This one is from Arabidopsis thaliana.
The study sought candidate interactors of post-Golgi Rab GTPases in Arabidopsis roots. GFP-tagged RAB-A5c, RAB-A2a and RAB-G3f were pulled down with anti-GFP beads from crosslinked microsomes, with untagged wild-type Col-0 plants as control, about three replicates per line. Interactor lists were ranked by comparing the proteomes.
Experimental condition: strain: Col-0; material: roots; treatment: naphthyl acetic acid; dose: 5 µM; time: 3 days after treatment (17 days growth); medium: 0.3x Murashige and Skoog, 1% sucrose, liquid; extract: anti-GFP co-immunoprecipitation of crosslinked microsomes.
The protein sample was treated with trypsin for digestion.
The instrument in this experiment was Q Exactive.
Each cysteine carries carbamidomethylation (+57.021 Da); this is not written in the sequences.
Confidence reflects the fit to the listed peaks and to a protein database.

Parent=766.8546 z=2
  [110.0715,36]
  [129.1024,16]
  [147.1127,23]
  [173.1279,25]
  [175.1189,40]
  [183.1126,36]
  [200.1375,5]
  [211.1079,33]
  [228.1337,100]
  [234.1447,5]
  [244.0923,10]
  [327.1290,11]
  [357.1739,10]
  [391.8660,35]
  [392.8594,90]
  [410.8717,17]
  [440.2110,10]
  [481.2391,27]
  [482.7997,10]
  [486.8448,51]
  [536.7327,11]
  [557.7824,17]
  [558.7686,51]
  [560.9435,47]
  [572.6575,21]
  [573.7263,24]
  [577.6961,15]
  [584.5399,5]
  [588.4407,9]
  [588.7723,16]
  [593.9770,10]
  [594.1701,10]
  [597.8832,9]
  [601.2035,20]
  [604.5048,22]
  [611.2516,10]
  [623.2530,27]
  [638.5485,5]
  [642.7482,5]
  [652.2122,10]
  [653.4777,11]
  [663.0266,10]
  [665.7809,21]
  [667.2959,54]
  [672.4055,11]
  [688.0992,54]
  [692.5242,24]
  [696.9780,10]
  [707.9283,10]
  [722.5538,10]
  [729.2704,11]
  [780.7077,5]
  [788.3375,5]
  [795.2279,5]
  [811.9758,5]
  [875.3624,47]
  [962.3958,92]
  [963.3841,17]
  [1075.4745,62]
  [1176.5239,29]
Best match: LNETLSSCHEQSK, probability 99%
Molecular formula: C61H101N19O25S
Matched intensity: 34%
Backbone bonds with an ion: 8 of 12
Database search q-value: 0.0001
Protein: Syntaxin-121 (SYP121, Q9ZSD4)
Organism: Arabidopsis thaliana
Neutral mass: 1531.695 Da
Peak labels:
  [110.0715,36] [immonium H]
  [129.1024,16] [y1-H2O+]
  [147.1127,23] [y1+]
  [173.1279,25] [none]
  [175.1189,40] [none]
  [183.1126,36] [none]
  [200.1375,5] [a2+]
  [211.1079,33] [b2-NH3+]
  [228.1337,100] [b2+]
  [234.1447,5] [y2+]
  [244.0923,10] [none]
  [327.1290,11] [none]
  [357.1739,10] [b3+]
  [391.8660,35] [none]
  [392.8594,90] [none]
  [410.8717,17] [none]
  [440.2110,10] [b4-H2O+]
  [481.2391,27] [none]
  [482.7997,10] [none]
  [486.8448,51] [none]
  [536.7327,11] [none]
  [557.7824,17] [none]
  [558.7686,51] [none]
  [560.9435,47] [none]
  [572.6575,21] [none]
  [573.7263,24] [none]
  [577.6961,15] [none]
  [584.5399,5] [none]
  [588.4407,9] [none]
  [588.7723,16] [y10++]
  [593.9770,10] [none]
  [594.1701,10] [none]
  [597.8832,9] [none]
  [601.2035,20] [none]
  [604.5048,22] [none]
  [611.2516,10] [none]
  [623.2530,27] [none]
  [638.5485,5] [none]
  [642.7482,5] [none]
  [652.2122,10] [none]
  [653.4777,11] [none]
  [663.0266,10] [none]
  [665.7809,21] [none]
  [667.2959,54] [none]
  [672.4055,11] [none]
  [688.0992,54] [none]
  [692.5242,24] [none]
  [696.9780,10] [none]
  [707.9283,10] [none]
  [722.5538,10] [none]
  [729.2704,11] [none]
  [780.7077,5] [none]
  [788.3375,5] [y6+]
  [795.2279,5] [none]
  [811.9758,5] [none]
  [875.3624,47] [y7+]
  [962.3958,92] [y8+]
  [963.3841,17] [none]
  [1075.4745,62] [y9+]
  [1176.5239,29] [y10+]